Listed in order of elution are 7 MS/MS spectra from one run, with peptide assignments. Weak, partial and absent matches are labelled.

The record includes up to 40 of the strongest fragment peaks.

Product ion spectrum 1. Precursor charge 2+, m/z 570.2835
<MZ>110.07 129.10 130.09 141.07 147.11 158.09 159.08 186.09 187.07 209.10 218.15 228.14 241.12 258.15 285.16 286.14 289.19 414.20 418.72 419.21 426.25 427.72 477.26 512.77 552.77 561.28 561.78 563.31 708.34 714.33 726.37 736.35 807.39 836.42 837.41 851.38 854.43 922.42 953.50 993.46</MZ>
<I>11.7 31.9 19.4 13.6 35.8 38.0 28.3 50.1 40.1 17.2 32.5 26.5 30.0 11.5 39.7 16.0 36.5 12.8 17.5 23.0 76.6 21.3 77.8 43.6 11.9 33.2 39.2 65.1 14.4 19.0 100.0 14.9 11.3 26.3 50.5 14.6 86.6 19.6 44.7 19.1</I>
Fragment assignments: 110.07 = imm. H, 129.10 = y1-H2O, 130.09 = y1-NH3, 147.11 = y1, 159.08 = a2, 187.07 = b2, 209.10 = int. HA, 218.15 = y2, 228.14 = int. VQ, 258.15 = a3, 286.14 = b3, 289.19 = y3, 414.20 = b4, 419.21 = y7-NH3^2, 426.25 = y4, 427.72 = y7^2, 477.26 = y8^2, 512.77 = y9^2, 561.28 = parent-H2O^2, 561.78 = parent-H2O^2+i, 563.31 = y5, 714.33 = b6, 726.37 = y6, 837.41 = y7-NH3, 851.38 = b7, 854.43 = y7, 922.42 = b8, 953.50 = y8, 993.46 = b9
Candidate peptides:
  N(deam)AVQYHHAAK [almost certain]

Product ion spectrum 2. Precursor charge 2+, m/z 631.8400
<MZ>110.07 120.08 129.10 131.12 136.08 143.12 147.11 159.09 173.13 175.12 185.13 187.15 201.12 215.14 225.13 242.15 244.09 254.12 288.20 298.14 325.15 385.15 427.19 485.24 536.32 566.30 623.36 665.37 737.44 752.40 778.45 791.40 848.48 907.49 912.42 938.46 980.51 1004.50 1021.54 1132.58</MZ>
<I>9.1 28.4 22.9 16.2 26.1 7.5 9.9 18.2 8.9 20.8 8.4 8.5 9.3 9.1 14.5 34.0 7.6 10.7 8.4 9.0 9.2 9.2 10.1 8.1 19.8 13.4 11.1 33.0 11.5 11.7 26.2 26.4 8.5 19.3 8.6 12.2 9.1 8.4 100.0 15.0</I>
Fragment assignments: 120.08 = imm. F, 175.12 = y1, 225.13 = b2-NH3, 242.15 = b2, 244.09 = int. NE, 288.20 = y2, 485.24 = b4, 536.32 = y4, 566.30 = y9-H2O^2, 665.37 = y5, 778.45 = y6, 907.49 = y7, 1004.50 = y8-NH3, 1021.54 = y8, 1132.58 = y9-NH3
Candidate peptides:
  IQNEIETFLR [almost certain]

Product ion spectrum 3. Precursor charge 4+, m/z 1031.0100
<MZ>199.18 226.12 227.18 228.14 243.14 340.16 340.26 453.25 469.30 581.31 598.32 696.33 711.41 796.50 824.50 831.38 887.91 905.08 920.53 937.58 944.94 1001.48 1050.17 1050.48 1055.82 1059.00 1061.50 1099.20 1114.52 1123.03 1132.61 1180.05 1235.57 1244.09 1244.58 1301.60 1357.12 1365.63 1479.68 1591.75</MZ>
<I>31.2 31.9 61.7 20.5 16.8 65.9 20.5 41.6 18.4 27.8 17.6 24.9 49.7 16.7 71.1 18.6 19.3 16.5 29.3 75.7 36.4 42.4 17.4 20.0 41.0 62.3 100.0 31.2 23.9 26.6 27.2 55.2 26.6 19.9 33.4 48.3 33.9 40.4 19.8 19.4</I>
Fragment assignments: -
Candidate peptides:
  EFSSDEEIKKQQSPKDKLNNKLKEN(deam)ENMMEGNLPK [less likely]
  EFSSDEEIKKQQSPKDKLNN(deam)KLKENENMMEGNLPK [less likely]
  EFSSDEEIKKQQSPKDKLNNKLKENEN(deam)MMEGNLPK [less likely]
  EFSSDEEIKKQQSPKDKLN(deam)NKLKENENMMEGNLPK [less likely]
These differ only in where the modification sits.

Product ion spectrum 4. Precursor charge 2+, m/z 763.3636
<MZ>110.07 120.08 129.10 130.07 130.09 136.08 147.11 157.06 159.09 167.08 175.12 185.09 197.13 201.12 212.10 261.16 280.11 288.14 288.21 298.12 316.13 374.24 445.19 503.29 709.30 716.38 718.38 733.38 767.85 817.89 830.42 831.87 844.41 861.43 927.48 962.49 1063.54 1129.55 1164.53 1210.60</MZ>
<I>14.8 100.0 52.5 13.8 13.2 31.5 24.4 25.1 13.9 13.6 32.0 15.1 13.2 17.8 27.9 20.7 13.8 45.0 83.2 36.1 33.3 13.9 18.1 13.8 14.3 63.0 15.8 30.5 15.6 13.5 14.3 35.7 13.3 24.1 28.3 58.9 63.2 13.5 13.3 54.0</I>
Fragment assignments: 120.08 = imm. F, 129.10 = y1-H2O, 130.09 = y1-NH3, 147.11 = y1, 159.09 = imm. W, 261.16 = y2, 288.14 = a2, 298.12 = b2-H2O, 316.13 = b2, 374.24 = y3, 445.19 = b3-H2O, 503.29 = y4, 733.38 = y6, 844.41 = y7-NH3, 861.43 = y7, 962.49 = y8, 1063.54 = y9, 1210.60 = y10
Candidate peptides:
  Q(deam)WFTTQTEELNK [almost certain]

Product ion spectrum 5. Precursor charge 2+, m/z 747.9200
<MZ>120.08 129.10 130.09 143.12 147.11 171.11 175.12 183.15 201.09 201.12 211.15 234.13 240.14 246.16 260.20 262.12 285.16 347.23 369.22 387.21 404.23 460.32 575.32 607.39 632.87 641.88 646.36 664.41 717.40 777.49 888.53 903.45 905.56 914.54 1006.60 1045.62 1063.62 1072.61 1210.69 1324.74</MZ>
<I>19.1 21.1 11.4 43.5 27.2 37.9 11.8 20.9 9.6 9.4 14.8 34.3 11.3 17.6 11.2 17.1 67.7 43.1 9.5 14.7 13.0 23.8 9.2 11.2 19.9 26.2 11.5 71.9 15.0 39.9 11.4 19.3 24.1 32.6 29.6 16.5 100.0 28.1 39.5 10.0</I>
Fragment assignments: 120.08 = imm. F, 129.10 = y1-H2O, 130.09 = y1-NH3, 143.12 = a2, 147.11 = y1, 171.11 = b2, 201.12 = int. IS, 234.13 = int. NF-CO, 260.20 = y2, 262.12 = int. NF, 285.16 = b3, 347.23 = y3, 460.32 = y4, 607.39 = y5, 664.41 = y6, 777.49 = y7, 888.53 = y8-NH3, 905.56 = y8, 1006.60 = y9, 1045.62 = y10-H2O, 1063.62 = y10, 1210.69 = y11, 1324.74 = y12
Candidate peptides:
  GLNFGTQIGFISIK [almost certain]

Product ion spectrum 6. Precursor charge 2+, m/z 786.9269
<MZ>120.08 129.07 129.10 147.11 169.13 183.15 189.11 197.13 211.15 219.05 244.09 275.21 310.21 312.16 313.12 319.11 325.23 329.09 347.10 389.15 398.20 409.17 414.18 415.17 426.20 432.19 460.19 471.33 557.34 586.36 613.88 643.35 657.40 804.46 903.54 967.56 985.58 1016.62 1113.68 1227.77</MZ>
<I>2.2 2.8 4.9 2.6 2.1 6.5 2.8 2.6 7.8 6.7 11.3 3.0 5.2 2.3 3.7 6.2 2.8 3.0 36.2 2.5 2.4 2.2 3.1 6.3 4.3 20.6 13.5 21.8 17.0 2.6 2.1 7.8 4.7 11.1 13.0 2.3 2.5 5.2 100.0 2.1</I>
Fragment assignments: 120.08 = imm. F, 129.10 = y1-H2O, 147.11 = y1, 169.13 = int. PV-CO, 183.15 = int. IP-CO, 197.13 = int. PV, 211.15 = int. IP, 275.21 = y2, 310.21 = int. PIV, 312.16 = int. DPV, 319.11 = a3, 325.23 = int. PVK, 329.09 = b3-H2O, 347.10 = b3, 389.15 = int. DC(cam)I, 432.19 = a4, 460.19 = b4, 471.33 = y4, 557.34 = y10^2, 586.36 = y5, 613.88 = y11^2, 643.35 = int. PIVFAD, 657.40 = y6, 804.46 = y7, 903.54 = y8, 1016.62 = y9, 1113.68 = y10
Candidate peptides:
  ADC(cam)IPIVFADPVKK [almost certain]

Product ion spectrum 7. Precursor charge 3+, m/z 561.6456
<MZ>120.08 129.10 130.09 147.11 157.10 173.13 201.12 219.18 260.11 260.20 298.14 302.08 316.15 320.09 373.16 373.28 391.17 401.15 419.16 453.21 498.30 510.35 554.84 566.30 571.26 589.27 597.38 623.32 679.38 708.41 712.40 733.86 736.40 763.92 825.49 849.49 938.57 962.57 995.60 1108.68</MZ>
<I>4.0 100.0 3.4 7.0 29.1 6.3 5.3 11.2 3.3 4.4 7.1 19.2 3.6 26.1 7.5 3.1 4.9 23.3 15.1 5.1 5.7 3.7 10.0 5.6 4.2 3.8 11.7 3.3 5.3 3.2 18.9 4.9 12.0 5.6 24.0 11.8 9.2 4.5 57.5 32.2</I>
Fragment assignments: 129.10 = y1-H2O, 130.09 = y1-NH3, 147.11 = y1, 260.11 = b2, 260.20 = y2, 298.14 = int. DTV-H2O, 316.15 = int. DTV, 373.28 = y3, 453.21 = int. LDSH, 498.30 = y9^2, 510.35 = y4, 554.84 = y10^2, 597.38 = y5, 712.40 = y6, 825.49 = y7, 938.57 = y8, 995.60 = y9, 1108.68 = y10
Candidate peptides:
  VC(cam)DTVLGLLDSHLIK [almost certain]

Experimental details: Taxonomy: Homo sapiens. The data were collected using HCD fragmentation.